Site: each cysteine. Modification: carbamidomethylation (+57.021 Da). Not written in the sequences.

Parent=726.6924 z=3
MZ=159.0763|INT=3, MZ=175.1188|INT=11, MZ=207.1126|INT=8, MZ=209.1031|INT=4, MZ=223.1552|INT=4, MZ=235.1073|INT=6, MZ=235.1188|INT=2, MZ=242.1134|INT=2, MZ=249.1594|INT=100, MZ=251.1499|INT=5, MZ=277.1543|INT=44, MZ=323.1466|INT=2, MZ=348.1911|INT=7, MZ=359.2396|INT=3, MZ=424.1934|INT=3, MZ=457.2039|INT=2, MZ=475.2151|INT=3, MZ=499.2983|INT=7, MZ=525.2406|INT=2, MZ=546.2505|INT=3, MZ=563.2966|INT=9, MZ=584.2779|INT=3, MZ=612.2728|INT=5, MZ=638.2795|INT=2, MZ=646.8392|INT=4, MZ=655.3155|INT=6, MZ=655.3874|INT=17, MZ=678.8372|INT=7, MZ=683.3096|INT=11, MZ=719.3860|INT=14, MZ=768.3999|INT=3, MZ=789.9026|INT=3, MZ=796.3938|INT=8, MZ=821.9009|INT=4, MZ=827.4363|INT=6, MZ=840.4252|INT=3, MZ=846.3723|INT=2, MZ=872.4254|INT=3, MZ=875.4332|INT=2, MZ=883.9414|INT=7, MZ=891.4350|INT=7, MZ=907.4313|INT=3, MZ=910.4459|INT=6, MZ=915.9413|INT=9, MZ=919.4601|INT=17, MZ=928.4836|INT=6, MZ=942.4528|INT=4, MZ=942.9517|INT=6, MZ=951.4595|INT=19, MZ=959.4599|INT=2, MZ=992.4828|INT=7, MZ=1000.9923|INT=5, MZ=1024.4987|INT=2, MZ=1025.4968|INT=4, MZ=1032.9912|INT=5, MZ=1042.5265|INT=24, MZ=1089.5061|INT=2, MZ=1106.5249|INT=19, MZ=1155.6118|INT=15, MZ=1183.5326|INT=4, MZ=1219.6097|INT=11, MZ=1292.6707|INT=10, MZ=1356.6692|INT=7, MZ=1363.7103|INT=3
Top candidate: IYASTTNAHINTGDGVGM[Oxidation]AIR
Posterior probability: 99%
Calculated monoisotopic mass: 2177.0535 Da
Matched intensity: 86%
Precursor neutral mass: 2177.055 Da
Order not fixed by the main ion series: T6-A8, G13-D14, G15-V16, G17-M18, A19-I20
Fragment ions:
- 159.0763: internal AS
- 175.1188: y1
- 207.1126: internal YA-CO
- 209.1031: internal AH
- 223.1552: internal HI-CO
- 235.1073: internal YA
- 249.1594: a2
- 251.1499: internal HI
- 277.1543: b2
- 323.1466: internal NAH
- 348.1911: b3
- 359.2396: y3
- 424.1934: internal TNAH
- 499.2983: y5-CH4SO
- 563.2966: y5
- 646.8392: y13-CH4SO^2+
- 655.3874: y7-CH4SO
- 678.8372: y13^2+
- 719.3860: y7
- 789.9026: y16-CH4SO^2+
- 821.9009: y16^2+
- 827.4363: y9-CH4SO
- 840.4252: y17-CH4SO^2+
- 872.4254: y17^2+
- 883.9414: y18-CH4SO^2+
- 891.4350: y9
- 907.4313: y18-NH3^2+
- 915.9413: y18^2+
- 919.4601: y19-CH4SO^2+
- 928.4836: y10-CH4SO
- 942.4528: y19-H2O^2+
- 942.9517: y19-NH3^2+
- 951.4595: y19^2+
- 959.4599: b9
- 992.4828: y10
- 1000.9923: y20-CH4SO^2+
- 1032.9912: y20^2+
- 1042.5265: y11-CH4SO
- 1089.5061: y11-NH3
- 1106.5249: y11
- 1155.6118: y12-CH4SO
- 1219.6097: y12
- 1292.6707: y13-CH4SO
- 1356.6692: y13
- 1363.7103: y14-CH4SO

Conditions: Sample species: Aliivibrio salmonicida LFI1238. Experimental condition: strain: LFI1238; medium: minimal medium with 1% beta-chitin as sole carbon source; time: mid-exponential phase. Protease for the digest: trypsin. Setup: Q Exactive, HCD.